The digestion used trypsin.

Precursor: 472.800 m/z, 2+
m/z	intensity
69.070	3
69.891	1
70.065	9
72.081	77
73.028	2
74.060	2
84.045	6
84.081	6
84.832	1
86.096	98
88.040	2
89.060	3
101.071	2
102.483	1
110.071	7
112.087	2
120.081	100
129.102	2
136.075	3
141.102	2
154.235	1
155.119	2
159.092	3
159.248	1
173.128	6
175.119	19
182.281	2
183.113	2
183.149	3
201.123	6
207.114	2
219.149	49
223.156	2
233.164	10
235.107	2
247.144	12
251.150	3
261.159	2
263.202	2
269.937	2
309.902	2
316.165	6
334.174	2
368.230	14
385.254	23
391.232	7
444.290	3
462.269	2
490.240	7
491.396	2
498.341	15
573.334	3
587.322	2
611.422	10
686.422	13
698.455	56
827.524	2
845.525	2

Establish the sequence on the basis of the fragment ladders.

The precursor is at m/z 472.800, its charge is 2+, and its neutral mass is 943.585 Da.

In the y series, reading runs from the C-terminus and begins at water plus a proton (19.018):
y1 175.119: +156.101 = R
y3 385.254: +210.135 = possibly L/I + P
y4 498.341: +113.087 = L/I
y5 611.422: +113.081 = L/I
y6 698.455: +87.033 = S
y7 845.525: +147.070 = F
The gap from the last y ion to the whole peptide (MH+) is 99.07, which corresponds to V

b series, N-terminal residue first, counted from a proton (1.007):
b2 247.144: +246.137 = possibly F + V
b3 334.174: +87.030 = S

These singly charged ions give only part of the sequence: VFSLL<gap 210.135>R. Any L could be I.

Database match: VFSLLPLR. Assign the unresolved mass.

PL accounts for the 210.135 gap (calc. 210.137).
Total: 943.585 Da calculated, 943.585 Da from the precursor.

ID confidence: very high
Fragment annotation: 70.065 [imm(P)], 72.081 [imm(V)], 86.096 [imm(L/I)], 112.087 [imm(R-NH3)], 120.081 [imm(F)], 173.128 [int(SL-CO)], 175.119 [y(1)], 183.113 [int(SL-H2O)], 201.123 [int(SL)], 207.114 [int(FS-CO)], 219.149 [a(2)], 235.107 [int(FS)], 247.144 [b(2)], 316.165 [b(3)-H2O], 334.174 [b(3)], 368.230 [y(3)-NH3], 385.254 [y(3)], 498.341 [y(4)], 611.422 [y(5)], 698.455 [y(6)], 827.524 [y(7)-H2O], 845.525 [y(7)]